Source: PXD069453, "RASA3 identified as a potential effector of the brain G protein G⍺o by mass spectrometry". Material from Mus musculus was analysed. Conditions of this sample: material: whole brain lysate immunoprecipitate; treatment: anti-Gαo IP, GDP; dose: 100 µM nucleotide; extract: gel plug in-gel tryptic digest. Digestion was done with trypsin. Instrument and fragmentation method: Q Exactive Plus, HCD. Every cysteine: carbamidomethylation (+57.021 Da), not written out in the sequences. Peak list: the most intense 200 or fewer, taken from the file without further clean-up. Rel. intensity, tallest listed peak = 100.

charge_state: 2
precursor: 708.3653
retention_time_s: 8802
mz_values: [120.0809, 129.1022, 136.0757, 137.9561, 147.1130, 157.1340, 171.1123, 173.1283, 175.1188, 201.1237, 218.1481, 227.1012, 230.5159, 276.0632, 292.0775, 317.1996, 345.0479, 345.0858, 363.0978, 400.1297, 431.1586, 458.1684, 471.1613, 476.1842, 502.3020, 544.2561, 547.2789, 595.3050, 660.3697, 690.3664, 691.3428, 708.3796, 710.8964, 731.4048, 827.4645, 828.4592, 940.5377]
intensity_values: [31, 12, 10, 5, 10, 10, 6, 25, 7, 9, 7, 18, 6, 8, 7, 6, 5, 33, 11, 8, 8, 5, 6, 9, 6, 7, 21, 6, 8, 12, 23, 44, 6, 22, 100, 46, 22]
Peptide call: CN(deam)SLLPLDDIVR (prob. 99%)
Elemental formula: C60H102N16O21S; Theoretical neutral mass: 1414.7126 Da; Explained intensity: 40%; Cleavages seen: 6 of 11; Neutral mass: 1414.716 Da; Residues the ladder does not order: C1-N2, P6-D8, D9-V11
Marked peaks: 173.13 int. SL-CO | 175.12 y1 | 201.12 int. SL | 276.06 b2 | 345.09 b3-H2O | 363.10 b3 | 458.17 b4-H2O | 476.18 b4 | 502.30 y4 | 827.46 y7 | 940.54 y8